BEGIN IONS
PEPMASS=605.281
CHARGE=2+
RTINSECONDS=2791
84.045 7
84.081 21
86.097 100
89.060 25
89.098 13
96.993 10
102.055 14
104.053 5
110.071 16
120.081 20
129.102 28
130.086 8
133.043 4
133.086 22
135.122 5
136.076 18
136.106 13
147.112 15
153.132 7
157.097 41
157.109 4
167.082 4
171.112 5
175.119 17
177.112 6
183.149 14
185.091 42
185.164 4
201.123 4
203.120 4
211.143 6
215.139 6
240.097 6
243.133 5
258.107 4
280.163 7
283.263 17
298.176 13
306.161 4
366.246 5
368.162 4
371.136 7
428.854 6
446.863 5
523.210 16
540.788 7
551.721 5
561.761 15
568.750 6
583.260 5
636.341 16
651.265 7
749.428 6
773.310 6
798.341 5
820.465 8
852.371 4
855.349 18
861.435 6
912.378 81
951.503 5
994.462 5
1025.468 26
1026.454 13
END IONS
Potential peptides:
  SPLGGFQGC(+57.02)MR [99%]
Mods: carbamidomethylation on C9
Chemical formula: C50H80N16O15S2
Calculated mass: 1208.5430 Da
Explained intensity: 54%
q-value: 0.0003
Protein match: Contactin-associated protein-like 4 (Cntnap4, Q99P47)
Species: Mus musculus
Order not fixed by the main ion series: G8-C9
Assignments:
- Q-NH3 immonium, 84.045
- L/I immonium, 86.097
- M immonium, 104.053
- F immonium, 120.081
- C(cam) immonium, 133.043
- a2, 157.097
- y1-H2O, 157.109
- b2-H2O, 167.082
- int. LG, 171.112
- y1, 175.119
- int. PL-CO, 183.149
- b2, 185.091
- int. PL, 211.143
- b3-H2O, 280.163
- b3, 298.176
- y2, 306.161
- y4, 523.210
- y10²⁺, 561.761
- y5, 651.265
- y6, 798.341
- y7, 855.349
- y8, 912.378
- y9, 1025.468

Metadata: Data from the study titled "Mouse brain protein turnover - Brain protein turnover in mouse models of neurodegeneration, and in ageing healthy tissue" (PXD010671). The sample under study is from Mus musculus. Sample details: medium: heavy lysine (13C6-lysine) diet. The protein sample was treated with trypsin for digestion. Fragment spectra were generated by HCD and measured on Q Exactive.